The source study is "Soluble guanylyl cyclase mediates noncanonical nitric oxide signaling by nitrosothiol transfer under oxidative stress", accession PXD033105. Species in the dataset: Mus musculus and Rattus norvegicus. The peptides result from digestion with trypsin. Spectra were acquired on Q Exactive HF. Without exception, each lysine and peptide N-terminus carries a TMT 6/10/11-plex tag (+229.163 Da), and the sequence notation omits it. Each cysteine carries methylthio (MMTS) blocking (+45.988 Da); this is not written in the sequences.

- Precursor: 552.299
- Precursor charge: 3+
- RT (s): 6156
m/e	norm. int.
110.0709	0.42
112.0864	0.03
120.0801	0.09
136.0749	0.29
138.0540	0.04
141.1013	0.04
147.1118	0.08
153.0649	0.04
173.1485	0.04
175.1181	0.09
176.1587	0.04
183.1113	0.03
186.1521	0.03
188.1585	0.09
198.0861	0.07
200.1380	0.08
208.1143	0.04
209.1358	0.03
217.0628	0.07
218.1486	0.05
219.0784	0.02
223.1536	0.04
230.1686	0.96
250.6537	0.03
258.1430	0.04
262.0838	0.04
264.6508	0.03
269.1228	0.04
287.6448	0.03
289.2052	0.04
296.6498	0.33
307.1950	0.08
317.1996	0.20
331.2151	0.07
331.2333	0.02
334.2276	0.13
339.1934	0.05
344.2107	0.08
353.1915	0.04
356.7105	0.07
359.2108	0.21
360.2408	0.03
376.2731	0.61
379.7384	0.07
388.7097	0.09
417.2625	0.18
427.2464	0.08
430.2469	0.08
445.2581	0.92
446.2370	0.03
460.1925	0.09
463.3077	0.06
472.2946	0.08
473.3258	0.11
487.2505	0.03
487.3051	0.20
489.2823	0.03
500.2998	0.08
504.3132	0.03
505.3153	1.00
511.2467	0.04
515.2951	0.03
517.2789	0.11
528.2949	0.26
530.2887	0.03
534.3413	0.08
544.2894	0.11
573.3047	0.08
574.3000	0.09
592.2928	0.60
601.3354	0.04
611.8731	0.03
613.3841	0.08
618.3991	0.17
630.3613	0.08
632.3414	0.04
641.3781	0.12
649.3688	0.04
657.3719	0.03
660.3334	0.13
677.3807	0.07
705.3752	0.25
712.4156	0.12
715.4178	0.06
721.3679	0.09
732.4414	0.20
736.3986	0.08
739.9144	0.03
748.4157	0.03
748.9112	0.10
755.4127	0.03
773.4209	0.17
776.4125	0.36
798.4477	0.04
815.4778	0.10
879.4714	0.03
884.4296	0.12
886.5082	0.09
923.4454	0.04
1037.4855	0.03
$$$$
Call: SQM(ox)LAM(ox)NIEK
Confidence in the match: 99%
Modifications: oxidation on M3 and oxidation on M6
Calculated mass: 1653.8836 Da
Cleavages seen: 9 of 9
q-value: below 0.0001
Observed mass: 1653.875 Da
Labelled peaks: y1 (376.2731), y2 (505.3153), y3 (618.3991), y4 (732.4414), y5 (879.4714), b1 (317.1996), b2 (445.2581), b3 (592.2928), b4 (705.3752), b5 (776.4125), b6 (923.4454), b7 (1037.4855), y2-H2O (487.3051), y4-NH3 (715.4178), y5-CH4SO (815.4778), y6-CH4SO (886.5082), b2-H2O (427.2464), b3-CH4SO (528.2949), b4-CH4SO (641.3781), b5-CH4SO (712.4156), a1 (289.2052), a2 (417.2625), a4 (677.3807), a5 (748.4157), AM(ox) internal (219.0784), M(ox)N internal (262.0838), intact tag (230.1686)